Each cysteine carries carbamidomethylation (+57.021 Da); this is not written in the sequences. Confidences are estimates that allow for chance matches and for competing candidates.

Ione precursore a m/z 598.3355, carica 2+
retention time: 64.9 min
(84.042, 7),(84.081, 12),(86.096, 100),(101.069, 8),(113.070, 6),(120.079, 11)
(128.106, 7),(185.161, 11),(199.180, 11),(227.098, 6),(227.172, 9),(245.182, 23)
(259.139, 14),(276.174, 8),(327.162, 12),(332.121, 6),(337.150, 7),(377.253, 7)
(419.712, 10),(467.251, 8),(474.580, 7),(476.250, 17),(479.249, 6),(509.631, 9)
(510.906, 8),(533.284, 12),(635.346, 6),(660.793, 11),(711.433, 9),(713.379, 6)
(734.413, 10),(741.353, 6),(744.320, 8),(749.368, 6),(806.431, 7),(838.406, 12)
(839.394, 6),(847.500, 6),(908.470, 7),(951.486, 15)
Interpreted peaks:
mz,ion
245.182,y2 +IL
711.433,y7
259.139,b2 +SK(carb)
327.162,b6^2+
838.406,b8 +QG
419.712,b8^2+
951.486,b9 +L
476.250,b9^2+
227.172,y2-H2O
467.251,b9-H2O^2+
86.096,immonium L/I
101.069,immonium Q
Ranking: {"SK(carb)PEPAQGLIL": "likely, 75%", "(carb)-SKPEPAQGLIL": "unlikely, 10%"}

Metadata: The origin of the sample is Morus alba. Conditions of this sample: material: suspension culture cells; extract: total protein, phenol extraction, tryptic digest. The protease used was trypsin. Fragmentation: CID; instrument: 6550 iFunnel Q-TOF LC/MS.